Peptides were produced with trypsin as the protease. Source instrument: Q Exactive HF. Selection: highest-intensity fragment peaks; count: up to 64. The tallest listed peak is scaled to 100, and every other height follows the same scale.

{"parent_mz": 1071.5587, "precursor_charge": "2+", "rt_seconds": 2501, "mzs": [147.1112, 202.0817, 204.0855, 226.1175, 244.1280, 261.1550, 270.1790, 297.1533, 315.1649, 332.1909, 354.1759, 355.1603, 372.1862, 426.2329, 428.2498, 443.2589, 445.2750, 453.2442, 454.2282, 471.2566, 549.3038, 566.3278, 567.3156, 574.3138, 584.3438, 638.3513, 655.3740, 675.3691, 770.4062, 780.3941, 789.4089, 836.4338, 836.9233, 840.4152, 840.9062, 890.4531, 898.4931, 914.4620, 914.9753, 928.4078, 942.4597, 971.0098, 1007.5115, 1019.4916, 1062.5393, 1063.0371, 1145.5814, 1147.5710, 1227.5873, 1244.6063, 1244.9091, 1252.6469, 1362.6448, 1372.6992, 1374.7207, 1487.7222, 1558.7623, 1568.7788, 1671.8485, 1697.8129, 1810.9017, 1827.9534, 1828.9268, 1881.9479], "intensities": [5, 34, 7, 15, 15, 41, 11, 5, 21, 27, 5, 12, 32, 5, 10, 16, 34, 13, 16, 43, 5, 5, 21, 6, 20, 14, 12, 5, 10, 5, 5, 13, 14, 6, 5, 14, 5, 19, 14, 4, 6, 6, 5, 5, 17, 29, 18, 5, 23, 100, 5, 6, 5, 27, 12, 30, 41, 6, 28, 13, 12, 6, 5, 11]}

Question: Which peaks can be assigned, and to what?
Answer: 147.1112 (y1), 261.1550 (y2), 332.1909 (y3), 445.2750 (y4), 574.3138 (y5), 675.3691 (y6), 789.4089 (y7), 890.4531 (y8), 1019.4916 (y9), 1147.5710 (y10), 1244.6063 (y11), 1372.6992 (y12), 1487.7222 (y13), 1558.7623 (y14), 1671.8485 (y15), 836.4338 (y15²⁺), 1827.9534 (y17), 914.4620 (y17²⁺), 971.0098 (y18²⁺), 202.0817 (b2), 315.1649 (b3), 372.1862 (b4), 471.2566 (b5), 584.3438 (b6), 655.3740 (b7), 770.4062 (b8), 898.4931 (b9), 1252.6469 (b12), 1568.7788 (b15), 1697.8129 (b16), 1810.9017 (b17), 1881.9479 (b18), 244.1280 (y2-NH3), 428.2498 (y4-NH3), 1227.5873 (y11-NH3), 297.1533 (b3-H2O), 354.1759 (b4-H2O), 355.1603 (b4-NH3), 453.2442 (b5-H2O), 454.2282 (b5-NH3), 566.3278 (b6-H2O), 567.3156 (b6-NH3), 638.3513 (b7-NH3), 840.4152 (b16-H2O²⁺), 840.9062 (b16-NH3²⁺), 443.2589 (a5), 1062.5393 (parent-H2O²⁺), 1063.0371 (parent-NH3²⁺), 226.1175 (internal-PQ), 270.1790 (internal-IGV)

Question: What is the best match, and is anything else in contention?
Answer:
* SNIGVLADKPQETNTELANK (confidence 0.99)

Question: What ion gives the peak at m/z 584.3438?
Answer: That's b6 at m/z 584.3438, in other words the first 6 residues (SNIGVL), charge 1+.

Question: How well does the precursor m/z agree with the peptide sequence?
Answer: +3.0 ppm, based on a calculated m/z of 1071.5555.